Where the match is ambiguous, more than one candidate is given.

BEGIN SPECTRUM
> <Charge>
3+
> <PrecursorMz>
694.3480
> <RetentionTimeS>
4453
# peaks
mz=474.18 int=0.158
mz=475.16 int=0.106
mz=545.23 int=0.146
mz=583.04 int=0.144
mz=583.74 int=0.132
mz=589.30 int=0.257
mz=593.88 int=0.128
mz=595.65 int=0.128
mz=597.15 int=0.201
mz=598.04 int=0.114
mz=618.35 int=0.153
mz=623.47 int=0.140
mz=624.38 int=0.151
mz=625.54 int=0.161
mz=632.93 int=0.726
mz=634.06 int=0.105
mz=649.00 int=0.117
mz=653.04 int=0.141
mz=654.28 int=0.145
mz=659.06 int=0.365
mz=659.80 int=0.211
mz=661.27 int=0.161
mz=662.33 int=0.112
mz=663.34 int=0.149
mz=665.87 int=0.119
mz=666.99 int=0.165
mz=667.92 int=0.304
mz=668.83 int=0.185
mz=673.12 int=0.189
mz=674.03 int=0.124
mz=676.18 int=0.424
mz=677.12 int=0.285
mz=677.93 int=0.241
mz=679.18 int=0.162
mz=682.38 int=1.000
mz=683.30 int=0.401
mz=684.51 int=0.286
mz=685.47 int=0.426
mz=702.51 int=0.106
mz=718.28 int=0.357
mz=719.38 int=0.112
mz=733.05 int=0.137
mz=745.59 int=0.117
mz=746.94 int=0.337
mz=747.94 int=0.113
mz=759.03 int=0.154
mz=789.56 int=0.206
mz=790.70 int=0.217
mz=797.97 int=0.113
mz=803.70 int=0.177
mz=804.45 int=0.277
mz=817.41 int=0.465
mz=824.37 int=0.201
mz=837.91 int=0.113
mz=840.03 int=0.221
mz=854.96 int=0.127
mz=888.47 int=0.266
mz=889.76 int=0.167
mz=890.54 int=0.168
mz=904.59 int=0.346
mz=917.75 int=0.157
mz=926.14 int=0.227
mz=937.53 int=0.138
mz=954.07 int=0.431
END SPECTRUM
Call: LHEMVDVLQQAVEDAEVR
Certainty: firm, 99%
Elemental formula: C88H145N25O31S; Calculated monoisotopic mass: 2080.0259 Da; Intensity explained: 38%; Cleavages seen: 10 of 17; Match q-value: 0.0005; Residues whose order the peaks leave open: L1-V7
Peak identities:
474.18 → y4
589.30 → y5
718.28 → y6
817.41 → y7
888.47 → y8
824.37 → b7
937.53 → b8
632.93 → b11^2+
682.38 → b12^2+
746.94 → b13^2+
804.45 → b14^2+
840.03 → b15^2+
904.59 → b16^2+
954.07 → b17^2+
719.38 → y6 isotope

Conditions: Cleaved with trypsin. Fragmentation was carried out by CID. MS2 resolution: low (0.5 m/z tolerance).